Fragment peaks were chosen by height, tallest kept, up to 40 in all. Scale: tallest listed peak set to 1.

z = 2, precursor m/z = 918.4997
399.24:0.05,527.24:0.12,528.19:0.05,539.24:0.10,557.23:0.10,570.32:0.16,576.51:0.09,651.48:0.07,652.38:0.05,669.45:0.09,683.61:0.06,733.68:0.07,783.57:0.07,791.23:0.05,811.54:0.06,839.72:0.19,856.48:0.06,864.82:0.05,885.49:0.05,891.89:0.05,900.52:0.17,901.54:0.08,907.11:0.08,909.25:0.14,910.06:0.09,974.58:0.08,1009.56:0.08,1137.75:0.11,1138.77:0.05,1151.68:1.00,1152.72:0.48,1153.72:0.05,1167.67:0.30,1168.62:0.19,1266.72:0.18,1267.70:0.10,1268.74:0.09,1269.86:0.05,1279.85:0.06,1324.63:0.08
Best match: LKQEAEYYQLPNLVK
ID confidence: near certain, 99%
Mods: none; Intensity explained: 18%; Measured neutral mass: 1834.985 Da; Order not fixed by the main ion series: L1-E4, L10-K15
Ion assignments: 570.32 = b5 or y5, 669.45 = y11(2+), 683.61 = y6, 811.54 = y7, 974.58 = y8, 1137.75 = y9, 1138.77 = y9 13C, 1266.72 = y10, 1267.70 = y10 13C

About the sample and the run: Organism(s): Magallana gigas. Sample conditions: material: gill mitochondria; extract: phosphoprotein-enriched mitochondrial proteins. The enzyme used for digestion was trypsin. Fragmentation used: CID. Fragment m/z values are accurate only to about 0.5.